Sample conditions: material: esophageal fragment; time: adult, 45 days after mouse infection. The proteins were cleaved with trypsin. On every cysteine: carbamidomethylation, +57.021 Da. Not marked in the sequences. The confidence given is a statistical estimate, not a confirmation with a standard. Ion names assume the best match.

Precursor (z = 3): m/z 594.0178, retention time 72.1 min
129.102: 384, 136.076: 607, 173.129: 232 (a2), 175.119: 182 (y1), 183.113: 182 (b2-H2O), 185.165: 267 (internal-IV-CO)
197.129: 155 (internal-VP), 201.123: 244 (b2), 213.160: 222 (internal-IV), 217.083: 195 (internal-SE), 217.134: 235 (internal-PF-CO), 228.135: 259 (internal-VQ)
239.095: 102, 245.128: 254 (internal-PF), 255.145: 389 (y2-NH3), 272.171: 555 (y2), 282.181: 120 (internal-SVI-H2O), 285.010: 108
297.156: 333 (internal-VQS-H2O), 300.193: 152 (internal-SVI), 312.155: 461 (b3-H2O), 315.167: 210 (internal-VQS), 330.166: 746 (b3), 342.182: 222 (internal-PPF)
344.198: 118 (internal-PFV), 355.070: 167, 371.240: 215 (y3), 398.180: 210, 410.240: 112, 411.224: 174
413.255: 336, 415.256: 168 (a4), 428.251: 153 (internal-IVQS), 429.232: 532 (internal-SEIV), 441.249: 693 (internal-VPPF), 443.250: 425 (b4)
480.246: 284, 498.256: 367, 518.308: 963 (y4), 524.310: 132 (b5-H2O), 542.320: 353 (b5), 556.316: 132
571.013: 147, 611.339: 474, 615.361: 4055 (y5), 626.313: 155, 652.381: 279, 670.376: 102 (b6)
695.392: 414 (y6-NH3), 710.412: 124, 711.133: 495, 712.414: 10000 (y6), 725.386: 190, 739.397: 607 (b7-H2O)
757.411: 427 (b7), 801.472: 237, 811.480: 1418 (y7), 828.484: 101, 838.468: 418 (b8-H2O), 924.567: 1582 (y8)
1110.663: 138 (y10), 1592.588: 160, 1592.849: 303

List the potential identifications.
ISEIVQSVIVPPFVPR, 99%

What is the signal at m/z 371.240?
The peak at m/z 371.240 comes from y3, that is, the last 3 residues (VPR), charge 1+.

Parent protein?
E1 ubiquitin-activating enzyme (A0A3Q0KRK3), residues 787 to 802.

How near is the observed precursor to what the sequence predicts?
The calculated m/z equals 594.0171; accordingly, the error equals +1.2 ppm.